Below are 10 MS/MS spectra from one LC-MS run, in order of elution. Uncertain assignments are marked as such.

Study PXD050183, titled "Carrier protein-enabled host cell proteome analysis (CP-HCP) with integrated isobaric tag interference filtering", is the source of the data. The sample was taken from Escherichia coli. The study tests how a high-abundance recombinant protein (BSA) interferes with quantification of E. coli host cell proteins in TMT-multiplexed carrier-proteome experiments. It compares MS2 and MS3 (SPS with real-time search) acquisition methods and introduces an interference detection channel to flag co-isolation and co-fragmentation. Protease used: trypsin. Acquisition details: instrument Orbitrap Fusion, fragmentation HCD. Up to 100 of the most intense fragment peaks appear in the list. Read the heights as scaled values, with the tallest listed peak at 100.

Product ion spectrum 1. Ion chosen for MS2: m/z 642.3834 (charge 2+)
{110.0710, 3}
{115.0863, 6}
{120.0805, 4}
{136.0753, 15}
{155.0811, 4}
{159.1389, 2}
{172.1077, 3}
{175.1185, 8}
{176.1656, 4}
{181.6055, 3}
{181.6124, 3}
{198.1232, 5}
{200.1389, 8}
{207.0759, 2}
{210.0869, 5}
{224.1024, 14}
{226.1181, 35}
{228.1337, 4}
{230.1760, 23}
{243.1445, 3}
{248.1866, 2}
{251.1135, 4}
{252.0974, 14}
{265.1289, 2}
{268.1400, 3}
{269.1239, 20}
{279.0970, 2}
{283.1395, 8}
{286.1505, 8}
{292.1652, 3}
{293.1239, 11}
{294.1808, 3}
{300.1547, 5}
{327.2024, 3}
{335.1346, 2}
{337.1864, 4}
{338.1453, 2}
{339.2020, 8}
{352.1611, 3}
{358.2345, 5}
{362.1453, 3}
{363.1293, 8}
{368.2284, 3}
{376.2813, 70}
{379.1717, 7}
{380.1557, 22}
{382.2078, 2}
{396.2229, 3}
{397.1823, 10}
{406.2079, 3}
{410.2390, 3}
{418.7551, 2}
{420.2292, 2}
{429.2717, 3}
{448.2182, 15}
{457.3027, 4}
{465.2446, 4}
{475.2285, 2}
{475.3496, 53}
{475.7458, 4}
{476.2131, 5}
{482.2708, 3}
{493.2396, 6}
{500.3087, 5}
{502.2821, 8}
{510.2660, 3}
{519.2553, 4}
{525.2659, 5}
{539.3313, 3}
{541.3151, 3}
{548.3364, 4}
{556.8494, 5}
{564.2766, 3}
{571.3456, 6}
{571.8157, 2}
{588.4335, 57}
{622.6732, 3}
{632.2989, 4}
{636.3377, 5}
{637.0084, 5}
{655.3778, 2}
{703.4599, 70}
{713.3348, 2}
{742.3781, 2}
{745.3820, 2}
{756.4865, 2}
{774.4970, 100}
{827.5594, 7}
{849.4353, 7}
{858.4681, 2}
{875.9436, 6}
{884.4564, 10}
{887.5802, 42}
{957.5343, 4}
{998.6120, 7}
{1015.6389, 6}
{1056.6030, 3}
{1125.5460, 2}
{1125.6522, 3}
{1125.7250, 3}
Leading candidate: NGPQLADLVK(+229.16) [99%]
Interpreted peaks: [(376.28, "y(1)"), (475.35, "y(2)"), (588.43, "y(3)"), (703.46, "y(4)"), (774.50, "y(5)"), (887.58, "y(6)"), (1015.64, "y(7)"), (556.85, "y(8)++"), (269.12, "b(3)"), (397.18, "b(4)"), (510.27, "b(5)"), (756.49, "y(5)-H2O"), (998.61, "y(7)-NH3"), (548.34, "y(8)-NH3++"), (251.11, "b(3)-H2O"), (252.10, "b(3)-NH3"), (379.17, "b(4)-H2O"), (380.16, "b(4)-NH3"), (493.24, "b(5)-NH3"), (564.28, "b(6)-NH3"), (482.27, "a(5)"), (155.08, "int. GP"), (198.12, "int. PQ-CO"), (226.12, "int. PQ"), (283.14, "int. GPQ"), (300.15, "int. LAD"), (339.20, "int. PQL"), (396.22, "int. GPQL"), (410.24, "int. PQLA"), (525.27, "int. PQLAD")]

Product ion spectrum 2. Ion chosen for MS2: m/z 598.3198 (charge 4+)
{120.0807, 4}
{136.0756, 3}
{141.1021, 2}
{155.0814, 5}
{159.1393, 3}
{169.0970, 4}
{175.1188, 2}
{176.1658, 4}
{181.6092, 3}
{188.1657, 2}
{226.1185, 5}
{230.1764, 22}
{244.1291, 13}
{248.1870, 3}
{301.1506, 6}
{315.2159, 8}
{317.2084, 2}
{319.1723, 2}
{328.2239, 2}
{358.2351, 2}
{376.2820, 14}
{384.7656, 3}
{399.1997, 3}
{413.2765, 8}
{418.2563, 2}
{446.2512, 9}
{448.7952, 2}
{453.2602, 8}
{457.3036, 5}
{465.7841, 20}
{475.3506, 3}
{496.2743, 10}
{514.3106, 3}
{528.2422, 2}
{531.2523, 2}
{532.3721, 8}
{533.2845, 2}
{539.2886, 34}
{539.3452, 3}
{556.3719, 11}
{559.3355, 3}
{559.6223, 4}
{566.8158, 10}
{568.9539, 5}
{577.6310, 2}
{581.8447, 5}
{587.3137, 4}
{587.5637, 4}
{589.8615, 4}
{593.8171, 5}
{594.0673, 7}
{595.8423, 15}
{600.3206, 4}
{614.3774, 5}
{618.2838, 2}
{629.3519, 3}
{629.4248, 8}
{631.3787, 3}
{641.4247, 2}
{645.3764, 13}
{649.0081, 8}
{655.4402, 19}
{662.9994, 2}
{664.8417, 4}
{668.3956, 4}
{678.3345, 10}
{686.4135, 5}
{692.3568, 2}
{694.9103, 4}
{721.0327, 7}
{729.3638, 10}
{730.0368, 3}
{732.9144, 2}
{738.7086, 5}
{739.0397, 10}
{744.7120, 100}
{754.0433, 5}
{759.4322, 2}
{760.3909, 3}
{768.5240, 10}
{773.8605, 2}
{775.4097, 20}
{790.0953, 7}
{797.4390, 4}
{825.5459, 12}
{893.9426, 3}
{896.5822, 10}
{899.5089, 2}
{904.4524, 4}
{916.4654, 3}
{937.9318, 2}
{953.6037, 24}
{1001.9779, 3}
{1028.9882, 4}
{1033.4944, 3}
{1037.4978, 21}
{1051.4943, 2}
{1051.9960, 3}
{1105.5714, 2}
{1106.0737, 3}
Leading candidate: not identified

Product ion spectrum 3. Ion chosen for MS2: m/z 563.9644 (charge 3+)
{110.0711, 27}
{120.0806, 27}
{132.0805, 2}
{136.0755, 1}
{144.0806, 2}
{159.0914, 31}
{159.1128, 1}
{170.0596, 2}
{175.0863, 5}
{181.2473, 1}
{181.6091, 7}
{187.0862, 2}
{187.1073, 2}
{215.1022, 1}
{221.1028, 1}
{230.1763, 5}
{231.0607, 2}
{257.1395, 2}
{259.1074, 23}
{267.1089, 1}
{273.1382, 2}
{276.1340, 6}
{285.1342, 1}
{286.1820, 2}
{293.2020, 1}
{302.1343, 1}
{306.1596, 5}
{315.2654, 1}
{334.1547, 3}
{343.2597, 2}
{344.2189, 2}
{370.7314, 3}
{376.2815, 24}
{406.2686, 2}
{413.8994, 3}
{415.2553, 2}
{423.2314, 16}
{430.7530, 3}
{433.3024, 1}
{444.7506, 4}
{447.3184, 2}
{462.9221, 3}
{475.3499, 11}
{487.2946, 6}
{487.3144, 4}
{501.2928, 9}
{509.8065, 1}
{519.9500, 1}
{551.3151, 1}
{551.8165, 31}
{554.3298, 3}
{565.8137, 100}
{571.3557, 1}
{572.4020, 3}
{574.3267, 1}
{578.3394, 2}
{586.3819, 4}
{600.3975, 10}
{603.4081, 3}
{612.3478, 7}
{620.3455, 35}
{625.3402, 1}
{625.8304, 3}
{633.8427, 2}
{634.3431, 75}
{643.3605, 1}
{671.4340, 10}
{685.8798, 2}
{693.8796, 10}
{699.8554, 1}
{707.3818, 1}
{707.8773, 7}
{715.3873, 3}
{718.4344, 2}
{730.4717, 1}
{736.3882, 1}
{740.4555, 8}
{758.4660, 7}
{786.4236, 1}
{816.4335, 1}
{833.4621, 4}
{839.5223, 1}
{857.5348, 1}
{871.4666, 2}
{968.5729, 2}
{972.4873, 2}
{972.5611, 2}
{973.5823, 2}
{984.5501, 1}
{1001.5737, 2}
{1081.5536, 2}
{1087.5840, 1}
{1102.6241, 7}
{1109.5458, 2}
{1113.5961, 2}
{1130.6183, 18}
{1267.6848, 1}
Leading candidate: (+229.16)-NARPGYLEHFWA [99%]
Interpreted peaks: [(276.13, "y(2)"), (344.22, "b(1)"), (415.26, "b(2)"), (571.36, "b(3)"), (286.18, "b(3)++"), (444.75, "b(6)++"), (1001.57, "b(7)"), (501.29, "b(7)++"), (1130.62, "b(8)"), (565.81, "b(8)++"), (1267.68, "b(9)"), (634.34, "b(9)++"), (707.88, "b(10)++"), (554.33, "b(3)-NH3"), (871.47, "b(6)-NH3"), (984.55, "b(7)-NH3"), (1113.60, "b(8)-NH3"), (625.34, "b(9)-H2O++"), (625.83, "b(9)-NH3++"), (973.58, "a(7)"), (1102.62, "a(8)"), (257.14, "int. HF-CO"), (267.11, "int. EH"), (285.13, "int. HF"), (306.16, "int. FW-CO"), (334.15, "int. FW"), (110.07, "imm(H)"), (120.08, "imm(F)"), (136.08, "imm(Y)"), (159.09, "imm(W)")]

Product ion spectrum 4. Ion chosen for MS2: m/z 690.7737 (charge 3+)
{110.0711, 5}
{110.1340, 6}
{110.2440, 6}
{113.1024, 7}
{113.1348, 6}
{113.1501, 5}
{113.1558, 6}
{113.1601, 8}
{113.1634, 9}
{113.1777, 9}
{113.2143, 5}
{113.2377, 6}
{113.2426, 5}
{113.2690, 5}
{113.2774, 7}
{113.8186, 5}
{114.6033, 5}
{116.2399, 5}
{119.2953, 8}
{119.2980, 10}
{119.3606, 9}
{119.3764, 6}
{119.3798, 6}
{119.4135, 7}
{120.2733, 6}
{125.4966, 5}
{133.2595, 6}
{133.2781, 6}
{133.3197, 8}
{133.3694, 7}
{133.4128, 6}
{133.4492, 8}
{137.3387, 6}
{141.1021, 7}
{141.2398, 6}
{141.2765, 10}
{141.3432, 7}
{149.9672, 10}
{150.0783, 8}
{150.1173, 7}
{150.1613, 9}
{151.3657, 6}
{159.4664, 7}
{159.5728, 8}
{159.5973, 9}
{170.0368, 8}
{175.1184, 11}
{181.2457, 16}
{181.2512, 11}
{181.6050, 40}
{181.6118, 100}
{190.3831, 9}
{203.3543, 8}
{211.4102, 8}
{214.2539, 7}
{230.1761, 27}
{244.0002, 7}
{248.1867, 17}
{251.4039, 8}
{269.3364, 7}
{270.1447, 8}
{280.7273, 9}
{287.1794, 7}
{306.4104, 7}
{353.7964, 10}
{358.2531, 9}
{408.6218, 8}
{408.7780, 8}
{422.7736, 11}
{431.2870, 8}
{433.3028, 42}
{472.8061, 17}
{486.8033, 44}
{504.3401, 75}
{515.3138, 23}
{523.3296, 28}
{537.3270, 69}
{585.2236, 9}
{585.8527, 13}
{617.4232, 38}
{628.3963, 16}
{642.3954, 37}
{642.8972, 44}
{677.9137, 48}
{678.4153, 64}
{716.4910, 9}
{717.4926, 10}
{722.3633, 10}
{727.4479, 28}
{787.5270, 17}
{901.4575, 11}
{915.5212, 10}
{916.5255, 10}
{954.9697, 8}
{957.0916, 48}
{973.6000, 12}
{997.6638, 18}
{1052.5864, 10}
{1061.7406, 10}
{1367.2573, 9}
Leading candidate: (+229.16)-K(+229.16)QEQTPLAVIAGK(+229.16) [99%]
Interpreted peaks: [(433.30, "y(2)"), (504.34, "y(3)"), (617.42, "y(4)"), (716.49, "y(5)"), (787.53, "y(6)"), (997.66, "y(8)"), (678.42, "y(11)++"), (358.25, "b(2)++"), (422.77, "b(3)++"), (486.80, "b(4)++"), (537.33, "b(5)++"), (585.85, "b(6)++"), (642.40, "b(7)++"), (677.91, "b(8)++"), (727.45, "b(9)++"), (642.90, "b(7)++ isotope")]

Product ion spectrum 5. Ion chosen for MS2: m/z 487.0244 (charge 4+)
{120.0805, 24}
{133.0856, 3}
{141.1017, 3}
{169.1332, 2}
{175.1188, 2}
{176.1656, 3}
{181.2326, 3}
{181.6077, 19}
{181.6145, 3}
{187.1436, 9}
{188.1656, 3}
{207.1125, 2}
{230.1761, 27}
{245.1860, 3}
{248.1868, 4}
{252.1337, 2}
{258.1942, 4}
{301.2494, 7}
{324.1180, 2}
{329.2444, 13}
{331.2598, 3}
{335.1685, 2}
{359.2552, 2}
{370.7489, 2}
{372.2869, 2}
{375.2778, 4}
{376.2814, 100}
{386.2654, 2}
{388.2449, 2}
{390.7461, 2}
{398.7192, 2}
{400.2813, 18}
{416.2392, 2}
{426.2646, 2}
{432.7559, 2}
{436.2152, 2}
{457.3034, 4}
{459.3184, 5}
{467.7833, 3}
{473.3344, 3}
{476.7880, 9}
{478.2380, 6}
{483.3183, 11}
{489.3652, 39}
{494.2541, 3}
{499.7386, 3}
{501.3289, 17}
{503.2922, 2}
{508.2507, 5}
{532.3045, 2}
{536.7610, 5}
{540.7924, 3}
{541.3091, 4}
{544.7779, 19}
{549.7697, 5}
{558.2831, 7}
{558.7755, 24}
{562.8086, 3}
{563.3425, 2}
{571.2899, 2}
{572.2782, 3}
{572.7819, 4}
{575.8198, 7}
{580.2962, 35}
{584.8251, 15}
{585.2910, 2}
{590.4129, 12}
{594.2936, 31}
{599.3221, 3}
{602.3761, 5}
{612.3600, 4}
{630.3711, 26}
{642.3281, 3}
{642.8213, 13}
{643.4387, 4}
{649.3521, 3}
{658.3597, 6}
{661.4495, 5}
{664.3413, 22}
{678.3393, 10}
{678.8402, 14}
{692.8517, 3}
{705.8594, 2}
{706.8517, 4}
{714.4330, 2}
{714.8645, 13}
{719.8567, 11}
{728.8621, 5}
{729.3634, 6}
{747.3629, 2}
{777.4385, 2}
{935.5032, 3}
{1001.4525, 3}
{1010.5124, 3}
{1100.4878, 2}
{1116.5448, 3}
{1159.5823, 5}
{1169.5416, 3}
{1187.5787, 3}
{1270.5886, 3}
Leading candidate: (+229.16)-VATEFSETAPATLK(+229.16) + a sodium ion in place of a proton (+21.982 Da) (site open) [90%]
Interpreted peaks: [(376.28, "y(1)"), (489.37, "y(2)"), (245.19, "y(2)++"), (590.41, "y(3)"), (661.45, "y(4)"), (541.31, "y(8)++"), (584.83, "y(9)++"), (658.36, "y(10)++"), (329.24, "b(1)"), (400.28, "b(2)"), (501.33, "b(3)"), (630.37, "b(4)"), (777.44, "b(5)"), (1116.54, "b(8)"), (1187.58, "b(9)"), (359.26, "y(1)-NH3"), (643.44, "y(4)-H2O"), (370.75, "y(5)-H2O++"), (532.30, "y(8)-H2O++"), (575.82, "y(9)-H2O++"), (649.35, "y(10)-H2O++"), (483.32, "b(3)-H2O"), (612.36, "b(4)-H2O"), (301.25, "a(1)"), (372.29, "a(2)"), (473.33, "a(3)"), (602.38, "a(4)"), (1159.58, "a(9)"), (324.12, "int. E(+21.98)TA"), (120.08, "imm(F)")]

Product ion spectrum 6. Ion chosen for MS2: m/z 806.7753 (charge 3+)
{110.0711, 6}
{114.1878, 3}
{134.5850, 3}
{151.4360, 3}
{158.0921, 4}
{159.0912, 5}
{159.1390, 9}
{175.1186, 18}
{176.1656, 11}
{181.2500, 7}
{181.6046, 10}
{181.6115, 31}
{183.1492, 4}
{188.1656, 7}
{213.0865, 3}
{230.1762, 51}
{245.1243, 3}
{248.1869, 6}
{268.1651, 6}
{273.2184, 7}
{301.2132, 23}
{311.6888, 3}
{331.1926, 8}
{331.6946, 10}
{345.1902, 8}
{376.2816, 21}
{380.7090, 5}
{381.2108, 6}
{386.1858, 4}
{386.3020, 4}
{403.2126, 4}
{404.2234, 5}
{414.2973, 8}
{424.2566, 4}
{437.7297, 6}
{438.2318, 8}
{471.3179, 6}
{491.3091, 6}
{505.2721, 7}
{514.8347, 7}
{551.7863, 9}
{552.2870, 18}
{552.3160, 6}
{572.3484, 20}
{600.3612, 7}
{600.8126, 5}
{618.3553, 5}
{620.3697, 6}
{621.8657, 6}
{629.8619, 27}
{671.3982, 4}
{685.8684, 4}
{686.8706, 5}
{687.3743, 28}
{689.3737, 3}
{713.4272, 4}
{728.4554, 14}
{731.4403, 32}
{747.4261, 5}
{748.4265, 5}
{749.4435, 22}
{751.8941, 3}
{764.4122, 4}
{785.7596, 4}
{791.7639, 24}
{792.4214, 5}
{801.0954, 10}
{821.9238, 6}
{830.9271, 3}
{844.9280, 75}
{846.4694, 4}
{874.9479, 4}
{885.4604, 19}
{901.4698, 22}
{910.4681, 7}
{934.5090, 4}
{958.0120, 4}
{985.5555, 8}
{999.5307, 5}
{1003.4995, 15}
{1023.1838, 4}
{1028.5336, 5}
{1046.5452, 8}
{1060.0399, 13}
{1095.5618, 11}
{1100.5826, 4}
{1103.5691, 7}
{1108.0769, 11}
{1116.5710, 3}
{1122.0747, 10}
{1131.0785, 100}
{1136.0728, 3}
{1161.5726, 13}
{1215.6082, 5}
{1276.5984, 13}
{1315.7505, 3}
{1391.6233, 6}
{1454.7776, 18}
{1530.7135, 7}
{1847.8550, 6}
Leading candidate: (+229.16)-GHQHAN(+0.98)LDPLGLWQQDK(+229.16) with an M+2 precursor [65%]; alternatively (+229.16)-GHQHANLDPLGLWQQDK(+229.16) with an M+3 precursor [20%]
The extra dalton could be deamidation or an isotope peak.
Interpreted peaks (first sequence): [(376.28, "y(1)"), (491.31, "y(2)"), (747.43, "y(4)"), (424.26, "b(2)"), (552.32, "b(3)"), (689.37, "b(4)"), (345.19, "b(4)++"), (380.71, "b(5)++"), (438.23, "b(6)++"), (1103.57, "b(8)"), (552.29, "b(8)++"), (600.81, "b(9)++"), (685.87, "b(11)++"), (110.07, "imm(H)"), (159.09, "imm(W)"), (381.21, "b(5)++ isotope"), (748.43, "y(4) isotope")]

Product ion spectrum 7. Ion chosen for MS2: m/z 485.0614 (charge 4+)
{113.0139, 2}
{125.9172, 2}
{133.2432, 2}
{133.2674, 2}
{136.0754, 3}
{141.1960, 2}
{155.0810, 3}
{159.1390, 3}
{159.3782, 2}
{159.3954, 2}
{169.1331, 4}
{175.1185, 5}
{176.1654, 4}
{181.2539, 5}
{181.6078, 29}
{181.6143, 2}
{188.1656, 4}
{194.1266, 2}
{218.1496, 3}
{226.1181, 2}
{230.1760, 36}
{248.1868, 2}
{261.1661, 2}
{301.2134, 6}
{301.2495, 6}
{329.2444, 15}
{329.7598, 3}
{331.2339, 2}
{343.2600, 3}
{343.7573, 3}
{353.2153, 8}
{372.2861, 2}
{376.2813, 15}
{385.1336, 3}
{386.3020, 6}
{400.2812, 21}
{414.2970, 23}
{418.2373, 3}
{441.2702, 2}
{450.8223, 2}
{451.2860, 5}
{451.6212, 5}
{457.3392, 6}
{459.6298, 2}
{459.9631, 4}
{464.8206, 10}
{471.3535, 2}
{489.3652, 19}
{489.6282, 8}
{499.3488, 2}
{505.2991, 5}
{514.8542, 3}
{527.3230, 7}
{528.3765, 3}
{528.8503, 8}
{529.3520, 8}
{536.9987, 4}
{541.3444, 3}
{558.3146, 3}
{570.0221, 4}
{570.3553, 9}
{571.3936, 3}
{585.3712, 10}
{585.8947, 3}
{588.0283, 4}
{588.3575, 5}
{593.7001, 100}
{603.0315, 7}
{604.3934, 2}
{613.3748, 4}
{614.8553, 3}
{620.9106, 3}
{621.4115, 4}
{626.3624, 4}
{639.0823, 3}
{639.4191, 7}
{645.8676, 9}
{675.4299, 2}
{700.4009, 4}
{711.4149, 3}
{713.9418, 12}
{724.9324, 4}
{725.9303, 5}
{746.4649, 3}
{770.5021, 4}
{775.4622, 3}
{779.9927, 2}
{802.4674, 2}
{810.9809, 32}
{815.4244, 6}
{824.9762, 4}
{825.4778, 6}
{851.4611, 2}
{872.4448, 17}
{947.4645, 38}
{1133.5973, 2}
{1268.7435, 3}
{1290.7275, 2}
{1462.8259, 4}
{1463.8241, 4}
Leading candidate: unidentified

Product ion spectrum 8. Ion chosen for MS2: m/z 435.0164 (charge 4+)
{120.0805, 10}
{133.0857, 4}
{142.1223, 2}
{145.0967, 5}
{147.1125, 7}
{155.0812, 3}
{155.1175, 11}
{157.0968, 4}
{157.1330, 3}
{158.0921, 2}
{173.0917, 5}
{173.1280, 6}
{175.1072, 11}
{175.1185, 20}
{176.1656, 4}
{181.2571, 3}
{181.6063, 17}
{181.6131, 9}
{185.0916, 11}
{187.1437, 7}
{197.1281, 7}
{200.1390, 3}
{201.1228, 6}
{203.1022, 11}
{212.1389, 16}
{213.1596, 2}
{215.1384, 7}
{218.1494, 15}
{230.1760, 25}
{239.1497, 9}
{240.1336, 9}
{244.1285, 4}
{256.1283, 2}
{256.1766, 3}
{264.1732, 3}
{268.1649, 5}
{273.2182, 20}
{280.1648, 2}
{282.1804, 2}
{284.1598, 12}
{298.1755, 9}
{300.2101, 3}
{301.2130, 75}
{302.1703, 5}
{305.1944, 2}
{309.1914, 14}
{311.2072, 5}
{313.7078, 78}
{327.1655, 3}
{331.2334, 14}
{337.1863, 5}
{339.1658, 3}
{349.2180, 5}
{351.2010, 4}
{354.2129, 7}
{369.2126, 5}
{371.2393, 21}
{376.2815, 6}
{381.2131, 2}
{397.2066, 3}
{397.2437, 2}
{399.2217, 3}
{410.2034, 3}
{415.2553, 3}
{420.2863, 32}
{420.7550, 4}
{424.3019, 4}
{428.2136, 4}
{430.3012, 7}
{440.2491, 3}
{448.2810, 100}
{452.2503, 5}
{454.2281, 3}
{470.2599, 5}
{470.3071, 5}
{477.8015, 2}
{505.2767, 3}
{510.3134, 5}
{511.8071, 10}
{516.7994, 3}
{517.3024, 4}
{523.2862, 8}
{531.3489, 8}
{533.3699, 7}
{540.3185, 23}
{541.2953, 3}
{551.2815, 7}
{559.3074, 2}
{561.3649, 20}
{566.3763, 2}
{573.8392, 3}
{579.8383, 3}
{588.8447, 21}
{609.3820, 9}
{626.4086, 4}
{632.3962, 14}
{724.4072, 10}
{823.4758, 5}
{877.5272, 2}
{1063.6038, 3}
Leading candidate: (+229.16)-AFLPGS(-18.01)LVDVRPVR [85%]
Interpreted peaks: [(175.12, "y(1)"), (371.24, "y(3)"), (264.17, "y(4)++"), (626.41, "y(5)"), (313.71, "y(5)++"), (420.76, "y(7)++"), (511.81, "y(9)++"), (540.32, "y(10)++"), (588.84, "y(11)++"), (158.09, "y(1)-NH3"), (256.18, "y(2)-H2O"), (354.21, "y(3)-NH3"), (510.31, "y(4)-NH3"), (609.38, "y(5)-NH3"), (305.19, "y(5)-NH3++"), (724.41, "y(6)-NH3"), (823.48, "y(7)-NH3"), (579.84, "y(11)-H2O++"), (155.08, "int. PG"), (197.13, "int. PV"), (213.16, "int. LV"), (240.13, "int. GS(-18.01)L"), (268.16, "int. LPG"), (282.18, "int. S(-18.01)LV"), (337.19, "int. LPGS(-18.01)"), (397.21, "int. S(-18.01)LVD"), (551.28, "int. PGS(-18.01)LVD"), (120.08, "imm(F)")]

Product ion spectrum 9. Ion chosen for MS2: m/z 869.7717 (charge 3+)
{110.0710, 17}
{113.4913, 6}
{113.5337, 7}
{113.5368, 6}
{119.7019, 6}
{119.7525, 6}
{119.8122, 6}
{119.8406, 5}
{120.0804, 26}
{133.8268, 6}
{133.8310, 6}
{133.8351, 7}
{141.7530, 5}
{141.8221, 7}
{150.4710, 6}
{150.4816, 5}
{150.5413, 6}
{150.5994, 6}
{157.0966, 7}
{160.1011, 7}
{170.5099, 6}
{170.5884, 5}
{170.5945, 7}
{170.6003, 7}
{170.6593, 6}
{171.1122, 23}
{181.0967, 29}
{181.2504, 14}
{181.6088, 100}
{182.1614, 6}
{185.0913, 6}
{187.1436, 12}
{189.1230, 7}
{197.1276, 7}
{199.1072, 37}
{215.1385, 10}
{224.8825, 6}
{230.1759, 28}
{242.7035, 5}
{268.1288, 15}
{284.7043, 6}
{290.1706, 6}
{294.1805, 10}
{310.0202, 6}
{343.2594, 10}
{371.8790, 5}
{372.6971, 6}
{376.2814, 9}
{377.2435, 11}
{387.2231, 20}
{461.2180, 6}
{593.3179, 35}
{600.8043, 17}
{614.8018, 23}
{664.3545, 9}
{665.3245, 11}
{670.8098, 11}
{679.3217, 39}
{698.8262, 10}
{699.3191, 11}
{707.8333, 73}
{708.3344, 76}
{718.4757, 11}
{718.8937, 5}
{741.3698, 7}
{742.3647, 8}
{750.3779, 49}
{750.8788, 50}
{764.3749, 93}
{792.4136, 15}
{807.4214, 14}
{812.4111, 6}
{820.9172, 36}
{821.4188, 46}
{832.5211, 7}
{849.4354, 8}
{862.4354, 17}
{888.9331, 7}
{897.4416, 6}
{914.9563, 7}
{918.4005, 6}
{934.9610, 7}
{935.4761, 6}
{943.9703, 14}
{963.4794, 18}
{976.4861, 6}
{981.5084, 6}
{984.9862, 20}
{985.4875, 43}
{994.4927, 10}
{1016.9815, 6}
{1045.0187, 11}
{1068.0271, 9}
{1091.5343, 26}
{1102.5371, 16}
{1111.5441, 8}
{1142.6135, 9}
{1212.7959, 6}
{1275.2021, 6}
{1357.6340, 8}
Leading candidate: (+229.16)-FTDAQGNQHEGIITSGTFSPTLG [99%]
Interpreted peaks: [(189.12, "y(2)"), (290.17, "y(3)"), (387.22, "y(4)"), (377.24, "b(1)"), (593.32, "b(3)"), (664.35, "b(4)"), (792.41, "b(5)"), (849.44, "b(6)"), (963.48, "b(7)"), (1091.53, "b(8)"), (614.80, "b(9)++"), (1357.63, "b(10)"), (679.32, "b(10)++"), (707.83, "b(11)++"), (764.37, "b(12)++"), (820.92, "b(13)++"), (914.96, "b(15)++"), (171.11, "y(2)-H2O"), (670.81, "b(10)-NH3++"), (698.83, "b(11)-H2O++"), (699.32, "b(11)-NH3++"), (812.41, "b(13)-NH3++"), (862.44, "b(14)-H2O++"), (934.96, "b(16)-NH3++"), (984.99, "b(17)-H2O++"), (985.49, "b(17)-NH3++"), (1102.54, "b(19)-NH3++"), (935.48, "a(7)"), (157.10, "int. SP-CO"), (181.10, "int. PT-H2O"), (185.09, "int. SP"), (187.14, "int. IT-CO"), (197.13, "int. IT-H2O"), (199.11, "int. PT"), (215.14, "int. IT"), (110.07, "imm(H)"), (120.08, "imm(F)"), (708.33, "b(11)++ isotope"), (821.42, "b(13)++ isotope")]

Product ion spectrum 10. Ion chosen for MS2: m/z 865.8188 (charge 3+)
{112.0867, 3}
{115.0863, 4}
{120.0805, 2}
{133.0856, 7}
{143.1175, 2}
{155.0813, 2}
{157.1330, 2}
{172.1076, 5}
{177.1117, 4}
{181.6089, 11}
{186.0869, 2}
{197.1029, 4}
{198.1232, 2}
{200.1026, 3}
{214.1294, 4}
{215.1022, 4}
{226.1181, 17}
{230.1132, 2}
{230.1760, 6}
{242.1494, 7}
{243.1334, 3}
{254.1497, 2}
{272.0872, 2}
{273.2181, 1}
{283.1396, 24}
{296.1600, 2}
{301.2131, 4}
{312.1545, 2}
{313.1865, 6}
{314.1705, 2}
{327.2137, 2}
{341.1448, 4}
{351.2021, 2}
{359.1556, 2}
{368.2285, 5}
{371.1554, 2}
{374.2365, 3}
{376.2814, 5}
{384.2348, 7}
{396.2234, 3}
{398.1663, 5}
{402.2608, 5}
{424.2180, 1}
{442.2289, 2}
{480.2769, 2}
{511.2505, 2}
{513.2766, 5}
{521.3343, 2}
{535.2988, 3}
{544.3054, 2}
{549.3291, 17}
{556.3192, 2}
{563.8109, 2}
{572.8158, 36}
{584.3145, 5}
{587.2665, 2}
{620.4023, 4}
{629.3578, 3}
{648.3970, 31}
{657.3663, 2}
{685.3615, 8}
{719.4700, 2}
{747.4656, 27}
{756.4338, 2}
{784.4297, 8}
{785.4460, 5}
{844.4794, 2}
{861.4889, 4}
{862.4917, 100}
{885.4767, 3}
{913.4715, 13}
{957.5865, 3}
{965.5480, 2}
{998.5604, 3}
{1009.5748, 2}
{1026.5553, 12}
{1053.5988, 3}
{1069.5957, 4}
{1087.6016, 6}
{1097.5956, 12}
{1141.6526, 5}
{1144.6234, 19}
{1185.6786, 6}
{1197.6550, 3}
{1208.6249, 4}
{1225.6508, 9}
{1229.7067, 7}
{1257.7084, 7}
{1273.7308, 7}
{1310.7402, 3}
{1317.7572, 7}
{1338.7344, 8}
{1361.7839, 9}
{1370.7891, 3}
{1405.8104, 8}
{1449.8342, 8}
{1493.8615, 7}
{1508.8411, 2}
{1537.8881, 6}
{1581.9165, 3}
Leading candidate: unassigned